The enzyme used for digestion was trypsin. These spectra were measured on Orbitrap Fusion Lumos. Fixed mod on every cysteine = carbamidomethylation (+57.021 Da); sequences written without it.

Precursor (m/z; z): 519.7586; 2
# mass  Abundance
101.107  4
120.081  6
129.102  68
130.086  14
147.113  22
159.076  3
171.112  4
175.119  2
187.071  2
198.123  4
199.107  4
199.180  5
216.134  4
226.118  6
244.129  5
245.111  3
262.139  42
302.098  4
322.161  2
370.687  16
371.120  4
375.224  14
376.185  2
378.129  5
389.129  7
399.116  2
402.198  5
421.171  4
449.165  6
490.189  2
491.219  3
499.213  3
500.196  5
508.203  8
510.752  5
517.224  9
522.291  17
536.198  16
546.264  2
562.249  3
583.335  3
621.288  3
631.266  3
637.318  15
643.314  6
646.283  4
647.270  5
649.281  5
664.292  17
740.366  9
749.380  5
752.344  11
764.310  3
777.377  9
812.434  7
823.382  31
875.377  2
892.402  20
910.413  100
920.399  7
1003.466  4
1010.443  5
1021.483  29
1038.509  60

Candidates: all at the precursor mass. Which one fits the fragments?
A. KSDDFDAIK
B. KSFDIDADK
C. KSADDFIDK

C (KSADDFIDK).

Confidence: 99%
Explained peaks: 101.107 = a1, 120.081 = immonium F, 129.102 = y1-H2O, 130.086 = y1-NH3, 147.113 = y1, 159.076 = int(SA), 187.071 = int(AD), 198.123 = b2-H2O, 199.107 = b2-NH3, 216.134 = b2, 244.129 = y2-H2O, 245.111 = y2-NH3, 262.139 = y2, 302.098 = int(ADD), 375.224 = y3, 376.185 = int(DFI), 378.129 = int(DDF), 389.129 = int(SADD), 402.198 = b4, 449.165 = int(ADDF), 499.213 = b5-H2O, 500.196 = b5-NH3, 510.752 = p-H2O²⁺, 517.224 = b5, 522.291 = y4, 637.318 = y5, 646.283 = b6-H2O, 647.270 = b6-NH3, 664.292 = b6, 749.380 = a7, 752.344 = y6, 777.377 = b7, 823.382 = y7, 875.377 = b8-NH3, 892.402 = b8, 910.413 = y8, 1038.509 = p